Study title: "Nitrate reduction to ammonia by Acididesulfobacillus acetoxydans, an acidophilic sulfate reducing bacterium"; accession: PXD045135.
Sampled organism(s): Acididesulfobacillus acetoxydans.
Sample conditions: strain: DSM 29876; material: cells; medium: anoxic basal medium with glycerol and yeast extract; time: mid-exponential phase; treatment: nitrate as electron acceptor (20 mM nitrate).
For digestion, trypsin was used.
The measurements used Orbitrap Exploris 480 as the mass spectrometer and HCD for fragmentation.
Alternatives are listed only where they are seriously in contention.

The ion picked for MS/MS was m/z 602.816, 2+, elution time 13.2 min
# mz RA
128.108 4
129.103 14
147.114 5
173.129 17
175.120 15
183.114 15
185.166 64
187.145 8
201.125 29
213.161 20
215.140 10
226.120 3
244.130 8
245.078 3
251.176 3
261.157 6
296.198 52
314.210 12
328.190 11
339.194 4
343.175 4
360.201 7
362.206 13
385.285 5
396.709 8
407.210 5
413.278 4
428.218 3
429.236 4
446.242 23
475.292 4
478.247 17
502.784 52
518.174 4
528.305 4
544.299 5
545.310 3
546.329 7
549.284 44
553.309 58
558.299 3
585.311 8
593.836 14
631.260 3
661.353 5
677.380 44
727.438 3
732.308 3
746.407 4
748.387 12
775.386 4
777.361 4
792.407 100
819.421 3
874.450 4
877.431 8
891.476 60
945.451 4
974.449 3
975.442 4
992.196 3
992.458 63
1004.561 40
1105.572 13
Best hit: VIDESDALTNK 90%
Calculated mass: 1203.5983 Da; Explained intensity: 24%; Cleavages seen: 9 of 10; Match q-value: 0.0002; Neutral mass: 1203.617 Da; Order not shown by the fragments: V1-I2
Explained peaks: [(147.114, "y1"), (261.157, "y2"), (362.206, "y3"), (475.292, "y4"), (546.329, "y5"), (661.353, "y6"), (748.387, "y7"), (877.431, "y8"), (992.458, "y9"), (213.161, "b2"), (328.190, "b3"), (129.103, "y1-H2O"), (244.130, "y2-NH3"), (974.449, "y9-H2O"), (185.166, "a2")]
Likely also present: VTLVDKAAMTR [z=2] - y1 175.120, b2 201.125, b3 314.210, y3 407.210, b4 413.278, y4 478.247, b5 528.305, y5 549.284, y6 677.380, b7 727.438, y7 792.407, y8 891.476, y9 1004.561